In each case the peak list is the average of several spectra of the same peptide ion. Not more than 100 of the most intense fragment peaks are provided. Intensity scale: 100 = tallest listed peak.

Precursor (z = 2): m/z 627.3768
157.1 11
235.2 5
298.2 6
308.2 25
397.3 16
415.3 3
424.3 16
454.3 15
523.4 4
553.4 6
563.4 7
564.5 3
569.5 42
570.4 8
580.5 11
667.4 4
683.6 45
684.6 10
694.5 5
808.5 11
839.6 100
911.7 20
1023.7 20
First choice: ETLAGVNPVIIK (0.90)
Modifications: none
Matched intensity: 68%
Identified fragments:
  397.3 b(4)-18
  415.3 b(4)
  454.3 b(5)-18
  553.4 b(6)-18
  569.5 y(5)
  570.4 y(5) 13C
  667.4 b(7)-18
  683.6 y(6)
  684.6 y(6) 13C
  839.6 y(8)
  1023.7 y(10)

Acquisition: Sample: Zea mays. Which fragmentation method? HCD. Fragments were measured at unit resolution, so match them within 0.5 m/z.